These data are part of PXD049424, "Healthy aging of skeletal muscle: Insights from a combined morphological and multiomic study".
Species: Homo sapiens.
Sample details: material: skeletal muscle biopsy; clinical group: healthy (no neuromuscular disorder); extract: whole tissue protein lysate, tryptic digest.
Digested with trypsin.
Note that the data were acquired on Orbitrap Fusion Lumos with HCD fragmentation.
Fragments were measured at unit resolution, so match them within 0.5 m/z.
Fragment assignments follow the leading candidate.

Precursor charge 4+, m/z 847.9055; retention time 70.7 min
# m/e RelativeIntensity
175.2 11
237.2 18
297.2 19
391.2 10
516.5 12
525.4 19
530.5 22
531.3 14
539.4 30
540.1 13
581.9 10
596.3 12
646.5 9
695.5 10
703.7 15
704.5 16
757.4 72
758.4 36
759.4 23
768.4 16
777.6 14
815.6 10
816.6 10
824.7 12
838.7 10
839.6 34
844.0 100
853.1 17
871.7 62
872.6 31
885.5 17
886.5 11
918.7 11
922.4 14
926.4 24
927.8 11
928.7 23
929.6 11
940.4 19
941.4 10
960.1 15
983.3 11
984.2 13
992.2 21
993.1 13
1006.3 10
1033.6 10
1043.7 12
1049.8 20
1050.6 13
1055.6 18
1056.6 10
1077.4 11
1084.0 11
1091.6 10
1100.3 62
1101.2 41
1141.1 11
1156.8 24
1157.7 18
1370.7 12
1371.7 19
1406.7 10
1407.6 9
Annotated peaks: y1 (175.2); y4 (531.3); y6 (757.4); y7 (885.5); y9 (1055.6); y12 (1406.7); y13++ (777.6); y15++ (871.7); y18++ (1049.8); y19++ (1100.3); y24+++ (960.1); b8 (940.4); b9 (1077.4); b9++ (539.4); b11++ (646.5); b14++ (824.7); b15++ (853.1); b16++ (918.7); b18++ (1043.7); b8-H2O (922.4); b14-H2O++ (815.6); y17++ or b17++ (992.2); y20++ or y10 (1156.8); y6 isotope (758.4); y7 isotope (886.5); b8 isotope (941.4); y9 isotope (1056.6); y12 isotope (1407.6)
Likeliest peptide: EGSTHNWQHITDQIGMFCFTGLKPEQVER (99%)
PTMs: none; Formula: C148H222N42O46S2; Calculated monoisotopic mass: 3387.5765 Da; Precursor error: +4.8 ppm; Share of listed intensity explained: 47%; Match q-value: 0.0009; Source protein: Aspartate aminotransferase, mitochondrial (GOT2, P00505); Location: 365-393; Taxon: Homo sapiens; Observed mass: 3387.593 Da; Order not fixed by the main ion series: E1-H5, N6-Q8, D12-I14, F19-T20, G21-L22, P24-E25, Q26-E28